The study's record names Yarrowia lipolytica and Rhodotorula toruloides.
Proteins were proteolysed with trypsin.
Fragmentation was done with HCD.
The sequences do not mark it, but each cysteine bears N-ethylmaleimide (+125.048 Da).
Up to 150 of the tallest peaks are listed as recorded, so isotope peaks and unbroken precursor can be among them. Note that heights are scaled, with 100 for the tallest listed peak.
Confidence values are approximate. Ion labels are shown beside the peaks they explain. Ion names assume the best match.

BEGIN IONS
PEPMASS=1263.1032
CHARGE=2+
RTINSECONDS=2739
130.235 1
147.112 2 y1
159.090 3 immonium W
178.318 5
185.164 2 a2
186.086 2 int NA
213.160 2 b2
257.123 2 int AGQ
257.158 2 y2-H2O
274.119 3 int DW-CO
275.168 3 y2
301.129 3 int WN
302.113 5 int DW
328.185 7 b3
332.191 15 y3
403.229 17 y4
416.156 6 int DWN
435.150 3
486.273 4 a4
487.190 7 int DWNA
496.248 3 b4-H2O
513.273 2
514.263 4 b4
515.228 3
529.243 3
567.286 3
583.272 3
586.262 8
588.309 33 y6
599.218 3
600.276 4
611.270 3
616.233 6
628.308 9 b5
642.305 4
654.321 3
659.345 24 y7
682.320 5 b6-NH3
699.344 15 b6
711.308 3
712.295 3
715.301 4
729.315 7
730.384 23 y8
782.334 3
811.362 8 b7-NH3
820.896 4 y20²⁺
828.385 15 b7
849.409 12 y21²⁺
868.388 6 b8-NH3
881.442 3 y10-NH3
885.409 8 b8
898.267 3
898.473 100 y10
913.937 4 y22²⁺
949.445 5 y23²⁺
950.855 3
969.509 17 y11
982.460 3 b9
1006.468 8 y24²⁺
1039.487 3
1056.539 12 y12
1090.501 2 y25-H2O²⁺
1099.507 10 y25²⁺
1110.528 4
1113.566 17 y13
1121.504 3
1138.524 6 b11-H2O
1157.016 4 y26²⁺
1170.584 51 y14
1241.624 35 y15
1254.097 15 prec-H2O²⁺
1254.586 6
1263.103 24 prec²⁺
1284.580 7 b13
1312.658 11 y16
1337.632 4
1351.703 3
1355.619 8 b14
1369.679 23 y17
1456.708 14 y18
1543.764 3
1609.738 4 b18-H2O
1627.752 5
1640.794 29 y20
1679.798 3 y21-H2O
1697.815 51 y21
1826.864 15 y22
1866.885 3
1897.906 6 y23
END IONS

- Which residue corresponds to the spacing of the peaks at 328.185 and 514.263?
  With a residue mass of 186.079, tryptophan (W) matches the gap of 186.078.

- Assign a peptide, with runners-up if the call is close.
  {"IVDWNAEGPSSGAAGGSAPAAAGQAGQK": "99%"}